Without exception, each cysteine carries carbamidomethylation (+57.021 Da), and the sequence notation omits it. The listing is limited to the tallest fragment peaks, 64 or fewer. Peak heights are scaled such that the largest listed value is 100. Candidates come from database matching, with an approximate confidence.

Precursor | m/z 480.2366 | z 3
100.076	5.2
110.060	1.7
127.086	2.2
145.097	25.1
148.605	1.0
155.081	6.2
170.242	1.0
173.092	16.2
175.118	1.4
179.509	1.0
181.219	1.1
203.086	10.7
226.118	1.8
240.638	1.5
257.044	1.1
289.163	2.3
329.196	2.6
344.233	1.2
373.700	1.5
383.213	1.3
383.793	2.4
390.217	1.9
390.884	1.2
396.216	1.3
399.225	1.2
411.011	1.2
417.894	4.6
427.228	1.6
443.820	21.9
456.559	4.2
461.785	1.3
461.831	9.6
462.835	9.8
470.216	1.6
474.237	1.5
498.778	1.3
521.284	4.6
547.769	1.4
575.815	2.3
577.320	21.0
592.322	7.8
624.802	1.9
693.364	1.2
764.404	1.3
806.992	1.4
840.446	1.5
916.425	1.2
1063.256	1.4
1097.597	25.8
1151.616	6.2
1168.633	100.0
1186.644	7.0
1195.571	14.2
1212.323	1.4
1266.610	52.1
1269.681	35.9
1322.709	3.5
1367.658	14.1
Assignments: [(145.097, "a2"), (155.081, "b2-H2O"), (173.092, "b2"), (175.118, "y1"), (226.118, "b3-H2O"), (240.638, "y4++"), (289.163, "y5++"), (383.213, "y3"), (456.559, "y12+++"), (474.237, "prec-H2O+++"), (498.778, "y9-H3PO4++"), (547.769, "y9++"), (577.320, "y5"), (624.802, "y11-H2O++"), (764.404, "b8-H3PO4"), (840.446, "y8-H3PO4"), (1097.597, "y10-H3PO4"), (1168.633, "y11-H3PO4"), (1195.571, "y10"), (1266.610, "y11"), (1269.681, "y12-H3PO4"), (1367.658, "y12")]
Call: ATATRPPS(+79.97)PPHAR
Chance of being right: 99%
Mods: phosphorylation on S8; Monoisotopic mass: 1437.6878 Da; Matched intensity: 72%; Backbone bonds with an ion: 8 of 12; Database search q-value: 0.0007; Order taken from the database: R5-S8, H11-A12

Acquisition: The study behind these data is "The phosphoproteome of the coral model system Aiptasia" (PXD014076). The biological material was derived from Exaiptasia diaphana. Phosphoproteomics of the sea anemone Aiptasia comparing aposymbiotic (symbiont-free) and symbiotic anemones. Sample conditions: material: whole anemones; extract: TiO2 phosphopeptide enrichment after high pH fractionation. Digestion enzyme: trypsin. Fragments with a clear isotope pattern were recalculated as singly charged ions.